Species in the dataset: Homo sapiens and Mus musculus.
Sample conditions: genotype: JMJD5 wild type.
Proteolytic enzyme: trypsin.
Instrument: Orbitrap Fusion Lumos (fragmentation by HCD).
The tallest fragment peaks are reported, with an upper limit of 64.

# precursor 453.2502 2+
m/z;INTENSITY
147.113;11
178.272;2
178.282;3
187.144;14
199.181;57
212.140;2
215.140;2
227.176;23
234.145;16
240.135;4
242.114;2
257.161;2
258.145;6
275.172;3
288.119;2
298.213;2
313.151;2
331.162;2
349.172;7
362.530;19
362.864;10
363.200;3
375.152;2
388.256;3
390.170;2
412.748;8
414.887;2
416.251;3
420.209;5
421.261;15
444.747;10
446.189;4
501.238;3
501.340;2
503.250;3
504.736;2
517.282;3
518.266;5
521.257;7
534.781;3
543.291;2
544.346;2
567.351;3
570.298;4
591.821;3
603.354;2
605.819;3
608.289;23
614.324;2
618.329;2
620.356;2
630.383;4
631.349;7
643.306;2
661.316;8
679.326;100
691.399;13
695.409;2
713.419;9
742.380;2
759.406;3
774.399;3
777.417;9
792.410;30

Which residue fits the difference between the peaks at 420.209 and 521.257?
The step is 101.048; threonine (T) has residue mass 101.048 and matches it.

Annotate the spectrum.
147.113 y(1)+ +K, 234.145 y(2)+ +S, 349.172 y(3)+ +D, 420.209 y(4)+ +A, 521.257 y(5)+ +T, 608.289 y(6)+ +S, 679.326 y(7)+ +A, 792.410 y(8)+ +L, 227.176 b(2)+ +IL, 298.213 b(3)+ +A, 331.162 y(3)-H2O+, 503.250 y(5)-H2O+, 661.316 y(7)-H2O+, 774.399 y(8)-H2O+, 199.181 a(2)+, 288.119 internal-TAD, 375.152 internal-STAD

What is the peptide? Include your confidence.
ILASTADSK, 99%

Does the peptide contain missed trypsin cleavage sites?
Count: 0.

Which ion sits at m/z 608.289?
What appears at m/z 608.289 is y(6)+, namely the last 6 residues (STADSK), charge 1+.

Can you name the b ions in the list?
b2 and b3.

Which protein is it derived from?
Rho guanine nucleotide exchange factor 12 (ARHGEF12, Q9NZN5, Homo sapiens), residues 1065 to 1073 (other genes whose proteins hold it: 1).